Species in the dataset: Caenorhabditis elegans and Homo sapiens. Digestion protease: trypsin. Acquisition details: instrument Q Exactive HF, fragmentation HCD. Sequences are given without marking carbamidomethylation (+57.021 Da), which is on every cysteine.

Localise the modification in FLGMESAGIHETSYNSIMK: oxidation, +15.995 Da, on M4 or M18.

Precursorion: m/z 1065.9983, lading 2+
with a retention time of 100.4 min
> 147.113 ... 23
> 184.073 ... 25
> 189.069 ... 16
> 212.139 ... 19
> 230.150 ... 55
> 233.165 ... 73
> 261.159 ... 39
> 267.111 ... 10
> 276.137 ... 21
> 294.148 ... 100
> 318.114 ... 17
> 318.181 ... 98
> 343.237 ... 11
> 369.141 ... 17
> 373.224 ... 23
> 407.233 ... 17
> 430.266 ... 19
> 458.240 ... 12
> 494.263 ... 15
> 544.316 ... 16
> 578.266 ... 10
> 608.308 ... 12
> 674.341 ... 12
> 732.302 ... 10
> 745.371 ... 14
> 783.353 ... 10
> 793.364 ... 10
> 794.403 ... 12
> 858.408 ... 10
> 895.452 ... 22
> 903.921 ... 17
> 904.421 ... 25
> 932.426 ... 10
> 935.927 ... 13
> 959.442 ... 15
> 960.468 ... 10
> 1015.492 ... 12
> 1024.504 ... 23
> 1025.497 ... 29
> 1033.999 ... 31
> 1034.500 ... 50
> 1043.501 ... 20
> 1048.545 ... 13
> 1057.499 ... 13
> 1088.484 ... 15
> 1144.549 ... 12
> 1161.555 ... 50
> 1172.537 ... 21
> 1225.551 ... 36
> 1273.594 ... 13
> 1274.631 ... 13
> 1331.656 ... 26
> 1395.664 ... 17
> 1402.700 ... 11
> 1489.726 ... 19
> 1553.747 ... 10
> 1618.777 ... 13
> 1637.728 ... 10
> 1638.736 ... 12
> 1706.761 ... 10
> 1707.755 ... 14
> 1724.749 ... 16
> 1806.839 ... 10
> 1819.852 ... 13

The modification must be on M18, not on M4, to fit y2 at 294.148, b11 at 1172.537 and y10 at 1225.551. FLGMESAGIHETSYNSIM(+15.99)K, with M18 as the site.

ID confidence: 0.99
Ions assigned:
ion	m/z
y1	147.113
int(GM)	189.069
y2-64	230.150
a2	233.165
b2	261.159
int(HE)	267.111
y2-18	276.137
y2	294.148
int(GME)	318.114
b3	318.181
y3-64	343.237
y3	407.233
y4-64	430.266
y4	494.263
b5	578.266
y5	608.308
b8	793.364
y7-64	794.403
y7	858.408
y8-64	895.452
y17-64^2	903.921
y17-64^2 iso1	904.421
y17^2	935.927
y8	959.442
b10-18	1025.497
precursor-64^2	1033.999
precursor-64^2 iso1	1034.500
b10	1043.501
precursor-17^2	1057.499
y9	1088.484
a11	1144.549
y10-64	1161.555
b11	1172.537
y10	1225.551
b12	1273.594
y11-64	1274.631
y12-64	1331.656
y12	1395.664
y13-64	1402.700
y14-64	1489.726
y14	1553.747
y15-64	1618.777
b15	1637.728
b15 iso1	1638.736
b16-18	1706.761
b16-17	1707.755
b16	1724.749
y17-64	1806.839
b17-18	1819.852